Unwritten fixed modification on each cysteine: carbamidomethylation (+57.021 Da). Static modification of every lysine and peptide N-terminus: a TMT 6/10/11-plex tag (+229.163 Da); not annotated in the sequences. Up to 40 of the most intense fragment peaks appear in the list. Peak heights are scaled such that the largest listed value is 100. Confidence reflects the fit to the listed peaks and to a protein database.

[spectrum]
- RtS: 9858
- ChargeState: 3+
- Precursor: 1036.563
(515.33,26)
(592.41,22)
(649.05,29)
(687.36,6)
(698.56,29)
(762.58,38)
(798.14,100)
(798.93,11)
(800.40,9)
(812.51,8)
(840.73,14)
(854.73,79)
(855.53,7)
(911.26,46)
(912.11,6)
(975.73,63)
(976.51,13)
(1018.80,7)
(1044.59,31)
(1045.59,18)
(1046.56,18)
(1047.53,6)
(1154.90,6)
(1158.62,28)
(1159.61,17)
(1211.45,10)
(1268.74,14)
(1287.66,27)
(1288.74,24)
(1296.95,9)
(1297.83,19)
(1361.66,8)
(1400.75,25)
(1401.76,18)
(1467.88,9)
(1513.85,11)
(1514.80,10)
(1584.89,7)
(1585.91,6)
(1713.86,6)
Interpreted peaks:
687.36 → y6
800.40 → y7
1044.59 → y9
1158.62 → y10
1287.66 → y11
1400.75 → y12
1513.85 → y13
1584.89 → y14
515.33 → b3
812.51 → b6
592.41 → b9(2+)
649.05 → b10(2+)
698.56 → b11(2+)
762.58 → b12(2+)
798.14 → b13(2+)
854.73 → b14(2+)
911.26 → b15(2+)
975.73 → b16(2+)
1154.90 → b19(2+)
1211.45 → b20(2+)
1296.95 → b22(2+)
1361.66 → b23(2+)
1045.59 → y9+i
1159.61 → y10+i
1288.74 → y11+i
1401.76 → y12+i
1514.80 → y13+i
1585.91 → y14+i
Proposed sequence: LGDPAEYAHLVQAIIENPFLNGEVIR [almost certain, 99%]
Mods: only the fixed ones | Molecular formula: C139[13C]4H224N35[15N]O41 | Theoretical neutral mass: 3106.6654 Da | Matched intensity: 85% | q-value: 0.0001 | Protein's organism: Homo sapiens | Measured neutral mass: 3106.667 Da | Order taken from the database: L1-D3, P4-E6, Y7-H9, P18-F19, N21-G22, V24-R26

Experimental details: Source organism: Homo sapiens. Sample conditions: fraction: 5. The digestion used trypsin. Acquisition: CID on Orbitrap Fusion Lumos. Fragment m/z values are accurate only to about 0.5.